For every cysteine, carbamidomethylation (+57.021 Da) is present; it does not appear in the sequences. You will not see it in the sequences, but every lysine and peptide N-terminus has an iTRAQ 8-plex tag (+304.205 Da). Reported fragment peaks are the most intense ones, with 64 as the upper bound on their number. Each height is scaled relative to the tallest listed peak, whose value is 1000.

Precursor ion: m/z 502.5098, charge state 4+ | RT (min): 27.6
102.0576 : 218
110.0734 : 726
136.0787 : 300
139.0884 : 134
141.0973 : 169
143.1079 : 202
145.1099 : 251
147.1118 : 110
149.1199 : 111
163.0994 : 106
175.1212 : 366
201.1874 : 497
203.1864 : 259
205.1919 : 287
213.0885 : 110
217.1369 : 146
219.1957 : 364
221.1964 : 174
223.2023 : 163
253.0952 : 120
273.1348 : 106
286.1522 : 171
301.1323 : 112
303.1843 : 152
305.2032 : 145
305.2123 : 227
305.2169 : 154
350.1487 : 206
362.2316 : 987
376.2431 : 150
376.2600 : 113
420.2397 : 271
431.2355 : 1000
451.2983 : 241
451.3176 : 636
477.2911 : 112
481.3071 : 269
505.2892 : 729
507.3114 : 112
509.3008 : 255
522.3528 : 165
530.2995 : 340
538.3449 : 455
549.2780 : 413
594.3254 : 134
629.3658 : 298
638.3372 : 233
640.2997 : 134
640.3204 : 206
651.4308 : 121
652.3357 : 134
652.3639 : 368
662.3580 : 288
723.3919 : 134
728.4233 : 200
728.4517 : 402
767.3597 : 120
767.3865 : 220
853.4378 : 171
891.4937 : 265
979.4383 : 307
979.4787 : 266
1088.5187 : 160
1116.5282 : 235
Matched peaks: 175.12 y1 +R, 431.24 y4 +GAQ, 530.30 y5 +V, 629.37 y6 +V, 728.45 y7 +V, 891.49 y8 +Y, 549.28 y14+++, 362.23 b1 +G, 509.30 b2 +F, 638.34 b3 +E, 767.39 b4 +E, 979.48 b6 +PD, 1116.53 b7 +H, 640.30 b8++ +Y, 286.15 y2-NH3, 481.31 a2, 110.07 imm. H, 305.21 whole tag
Sequences that fit:
* GFEEPDHYVVVGAQR, 99%
Formula: C83[13C]7H135N24[15N]O27
Precursor error: -3.2 ppm
Share of listed intensity explained: 41%
Neutral mass: 2006.010 Da

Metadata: Species sampled: Felis catus. The sample: time: 7 days post-infection. Cleaved with trypsin. Instrument: TripleTOF 5600.